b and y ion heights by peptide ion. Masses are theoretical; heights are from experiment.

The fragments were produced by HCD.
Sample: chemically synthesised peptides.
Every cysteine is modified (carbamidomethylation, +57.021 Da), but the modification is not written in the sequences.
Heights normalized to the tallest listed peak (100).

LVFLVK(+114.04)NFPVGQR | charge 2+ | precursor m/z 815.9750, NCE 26
#1 175.1190  15 y1
#2 213.1598  18 b2
#3 303.1775  4 y2
#4 473.3122  43 b4
#5 530.2883  9 y8(2+)
#6 556.3202  100 y5
#7 572.3807  26 b5
#8 579.8226  14 y9(2+)
#9 636.3646  33 y10(2+)
#10 703.3886  42 y6
#11 709.8988  98 y11(2+)
#12 759.4330  22 y12(2+)
#13 814.5186  24 b6
#14 817.4315  69 y7
#15 928.5615  12 b7
#16 1059.5695  100 y8
#17 1075.6299  39 b8
#18 1158.6378  53 y9
#19 1271.7511  32 b10
#20 1328.7725  3 b11
#21 1418.7903  13 y11
#22 1456.8311  5 b12

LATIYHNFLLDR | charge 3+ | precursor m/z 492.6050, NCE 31
#1 175.1190  39 y1
#2 185.1284  44 b2
#3 286.1761  9 b3
#4 290.1459  10 y2
#5 403.2299  28 y3
#6 457.7458  87 y7(2+)
#7 516.3140  28 y4
#8 539.2775  86 y8(2+)
#9 595.8195  21 y9(2+)
#10 646.3433  59 y10(2+)
#11 651.3481  14 b11(2+)
#12 663.3824  40 y5
#13 681.8619  48 y11(2+)
#14 777.4254  100 y6
#15 914.4843  61 y7
#16 960.4938  2 b8
#17 1077.5476  50 y8
#18 1190.6317  4 y9

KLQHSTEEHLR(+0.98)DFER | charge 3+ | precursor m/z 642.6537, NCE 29
#1 175.1190  25 y1
#2 242.1863  13 b2
#3 370.2449  28 b3
#4 451.2299  69 y3
#5 487.2462  32 y7(2+)
#6 507.3038  26 b4
#7 545.7675  93 b9(2+)
#8 551.7675  8 y8(2+)
#9 566.2569  100 y4
#10 602.3094  47 b10(2+)
#11 710.3286  51 y11(2+)
#12 723.3420  40 y5
#13 778.8580  54 y12(2+)
#14 824.4261  36 b7
#15 836.4261  15 y6
#16 842.8873  39 y13(2+)
#17 899.4294  26 y14(2+)
#18 953.4687  42 b8

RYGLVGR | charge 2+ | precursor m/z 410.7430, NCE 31
#1 175.1190  55 y1
#2 331.2088  17 y3
#3 490.2773  47 b4
#4 501.3144  60 y5
#5 589.3456  37 b5
#6 646.3671  26 b6
#7 664.3777  100 y6

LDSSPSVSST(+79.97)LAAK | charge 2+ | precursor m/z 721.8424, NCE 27
#1 147.1128  7 y1
#2 218.1499  9 y2
#3 229.1183  35 b2
#4 289.1870  8 y3
#5 316.1503  15 b3
#6 403.1823  15 b4
#7 520.7548  68 y10(2+)
#8 564.2708  13 y11(2+)
#9 607.7869  7 y12(2+)
#10 665.3003  4 y13(2+)
#11 670.3171  5 y6
#12 686.3356  4 b7
#13 757.3492  37 y7
#14 856.4176  11 y8
#15 943.4496  15 y9
#16 1040.5023  100 y10
#17 1127.5344  11 y11
#18 1214.5664  22 y12
#19 1329.5934  8 y13

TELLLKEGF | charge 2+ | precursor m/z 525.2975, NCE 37
#1 166.0863  14 y1
#2 223.1077  4 y2
#3 231.0975  100 b2
#4 344.1816  19 b3
#5 352.1503  3 y3
#6 457.2657  2 b4
#7 480.2453  50 y4
#8 593.3293  35 y5
#9 706.4134  16 y6
#10 819.4974  9 y7

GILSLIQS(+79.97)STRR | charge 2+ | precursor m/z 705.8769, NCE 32
#1 171.1128  60 b2
#2 175.1190  100 y1
#3 284.1969  54 b3
#4 371.2289  75 b4
#5 484.3130  38 b5
#6 519.2997  44 y4
#7 520.7661  22 y8(2+)
#8 564.2820  43 y9(2+)
#9 620.8241  31 y10(2+)
#10 686.2982  29 y5
#11 814.3567  20 y6
#12 927.4408  26 y7
#13 1127.5569  22 y9

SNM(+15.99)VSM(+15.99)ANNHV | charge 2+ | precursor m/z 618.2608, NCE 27
#1 202.0822  20 b2
#2 255.1452  5 y2
#3 349.1176  59 b3
#4 369.1881  5 y3
#5 394.6714  1 y7(2+)
#6 444.2056  1 y8(2+)
#7 448.1860  21 b4
#8 483.2310  11 y4
#9 517.7233  41 y9(2+)
#10 535.2181  3 b5
#11 554.2681  23 y5
#12 559.7213  3 b10(2+)
#13 574.7448  7 y10(2+)
#14 682.2535  2 b6
#15 701.3035  17 y6
#16 753.2906  3 b7
#17 788.3356  100 y7
#18 887.4040  41 y8
#19 1034.4393  11 y9

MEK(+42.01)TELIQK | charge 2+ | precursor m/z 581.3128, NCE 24
#1 147.1128  39 y1
#2 261.0904  49 b2
#3 275.1714  51 y2
#4 388.2554  27 y3
#5 431.1959  57 b3
#6 451.2713  50 y7(2+)
#7 501.3395  21 y4
#8 515.7926  29 y8(2+)
#9 532.2436  7 b4
#10 630.3821  27 y5
#11 661.2861  5 b5
#12 731.4298  90 y6
#13 774.3702  25 b6
#14 887.4543  22 b7
#15 901.5353  100 y7
#16 1015.5129  15 b8
#17 1030.5779  26 y8